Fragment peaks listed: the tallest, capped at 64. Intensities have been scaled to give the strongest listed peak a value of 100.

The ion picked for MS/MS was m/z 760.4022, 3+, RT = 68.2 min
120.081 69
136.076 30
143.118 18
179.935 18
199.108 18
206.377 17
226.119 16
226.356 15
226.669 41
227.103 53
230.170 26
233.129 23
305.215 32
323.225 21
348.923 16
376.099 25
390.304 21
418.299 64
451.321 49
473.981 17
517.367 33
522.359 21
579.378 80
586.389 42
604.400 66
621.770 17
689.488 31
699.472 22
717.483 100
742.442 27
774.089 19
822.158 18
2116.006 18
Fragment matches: 451.32 -> y1 +K(+304.21), 522.36 -> y2 +A, 579.38 -> y3 +G, 742.44 -> y4 +Y, 418.30 -> b1 +(+304.21)-I, 517.37 -> b2 +V, 604.40 -> b3 +S, 717.48 -> b4 +L, 586.39 -> b3-H2O, 699.47 -> b4-H2O, 390.30 -> a1, 689.49 -> a4, 199.11 -> internal-PE-CO, 227.10 -> internal-PE, 376.10 -> internal-PEC(+45.99), 120.08 -> imm F, 136.08 -> imm Y, 305.22 -> intact tag
Suggested sequence: (+304.21)-IVSLPEC(+45.99)FNSPYGAK(+304.21) [99%]
Calculated monoisotopic mass: 2278.1987 Da
Bond coverage: 8 of 14
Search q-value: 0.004
Source protein: Omega-amidase NIT2 (NIT2, Q9NQR4)
Organism: Homo sapiens
Neutral mass: 2278.185 Da
Stretches of unproven order: P5-P11

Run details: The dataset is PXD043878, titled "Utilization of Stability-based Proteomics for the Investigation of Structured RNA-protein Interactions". The origin of the sample is Homo sapiens. Sample details: strain: LNCaP; material: nuclear lysate. The proteins were cleaved with trypsin. The instrument in this experiment was Orbitrap Exploris 480; ions were fragmented by HCD.